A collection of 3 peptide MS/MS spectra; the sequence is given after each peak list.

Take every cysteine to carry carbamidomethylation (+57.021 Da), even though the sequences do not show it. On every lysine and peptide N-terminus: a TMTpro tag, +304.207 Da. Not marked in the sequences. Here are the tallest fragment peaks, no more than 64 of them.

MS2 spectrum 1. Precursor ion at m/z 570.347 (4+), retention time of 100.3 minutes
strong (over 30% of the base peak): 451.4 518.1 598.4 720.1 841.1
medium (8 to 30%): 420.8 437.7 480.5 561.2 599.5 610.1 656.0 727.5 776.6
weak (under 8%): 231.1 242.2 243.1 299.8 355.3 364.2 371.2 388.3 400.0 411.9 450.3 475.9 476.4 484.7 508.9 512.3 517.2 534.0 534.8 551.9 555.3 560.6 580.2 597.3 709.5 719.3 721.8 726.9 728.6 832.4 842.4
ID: KTIDMLQIEFK
Confidence: almost certain, 99%
What each peak is: 451.4 y1; 598.4 y2; 299.8 y2^2+; 727.5 y3; 364.2 y3^2+; 420.8 y4^2+; 534.0 b4^2+; 720.1 b7^2+; 776.6 b8^2+; 841.1 b9^2+; 728.6 y3 13C

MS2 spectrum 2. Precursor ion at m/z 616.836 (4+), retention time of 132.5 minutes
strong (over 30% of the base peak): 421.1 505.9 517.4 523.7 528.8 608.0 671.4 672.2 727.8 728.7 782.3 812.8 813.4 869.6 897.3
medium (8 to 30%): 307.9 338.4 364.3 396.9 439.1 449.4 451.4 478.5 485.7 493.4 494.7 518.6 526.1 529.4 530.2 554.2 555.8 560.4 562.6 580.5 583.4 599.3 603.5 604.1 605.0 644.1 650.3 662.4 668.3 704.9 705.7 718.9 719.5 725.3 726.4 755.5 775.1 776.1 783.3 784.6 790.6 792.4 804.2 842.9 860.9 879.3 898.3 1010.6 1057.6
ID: LVPLLDTGDIIIDGGNSEYR
Confidence: almost certain, 99%
What each peak is: 554.2 y4; 668.3 y5; 725.3 y6; 782.3 y7; 897.3 y8; 1010.6 y9; 505.9 y9^2+; 562.6 y10^2+; 704.9 y13^2+; 755.5 y14^2+; 812.8 y15^2+; 869.6 y16^2+; 517.4 b2; 671.4 b10^2+; 784.6 b12^2+; 650.3 y5-H2O; 727.8 b11^2+ or b4; 518.6 b2 13C; 783.3 y7 13C; 898.3 y8 13C

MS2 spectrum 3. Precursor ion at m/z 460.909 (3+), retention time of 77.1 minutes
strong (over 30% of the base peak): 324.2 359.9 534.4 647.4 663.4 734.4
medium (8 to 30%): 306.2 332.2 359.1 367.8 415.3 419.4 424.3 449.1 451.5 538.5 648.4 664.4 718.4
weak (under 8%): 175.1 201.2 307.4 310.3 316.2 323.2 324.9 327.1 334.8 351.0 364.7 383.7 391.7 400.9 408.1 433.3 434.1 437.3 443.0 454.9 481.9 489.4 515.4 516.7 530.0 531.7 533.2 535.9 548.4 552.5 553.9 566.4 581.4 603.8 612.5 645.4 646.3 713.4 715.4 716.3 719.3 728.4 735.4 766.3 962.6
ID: DNLAEDIMR
Confidence: almost certain, 99%
What each peak is: 306.2 y2; 419.4 y3; 663.4 y5; 332.2 y5^2+; 734.4 y6; 367.8 y6^2+; 647.4 b3; 718.4 b4; 359.9 b4^2+; 962.6 b6; 538.5 b7^2+; 645.4 y5-H2O; 415.3 b5-H2O^2+ or y7-H2O^2+; 424.3 y7^2+ or b5^2+; 534.4 b2 or y4; 648.4 b3 13C; 664.4 y5 13C; 719.3 b4 13C; 735.4 y6 13C

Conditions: Taxonomy: Mus musculus. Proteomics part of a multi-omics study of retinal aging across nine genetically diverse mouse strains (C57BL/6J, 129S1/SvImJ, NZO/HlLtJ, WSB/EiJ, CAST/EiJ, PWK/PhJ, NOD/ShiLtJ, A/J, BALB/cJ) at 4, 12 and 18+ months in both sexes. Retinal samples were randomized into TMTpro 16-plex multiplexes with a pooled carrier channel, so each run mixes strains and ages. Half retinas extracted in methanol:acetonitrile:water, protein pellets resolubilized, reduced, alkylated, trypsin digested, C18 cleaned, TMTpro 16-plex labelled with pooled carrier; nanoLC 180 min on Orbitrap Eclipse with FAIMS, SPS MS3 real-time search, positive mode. The sample: material: retina; mixed conditions: nine mouse strains at 4, 12 and 18 months, both sexes, plus pooled carrier channel. Digestion enzyme: trypsin. MS/MS on Orbitrap Eclipse, fragmentation by CID. Fragment tolerance: 0.5 m/z.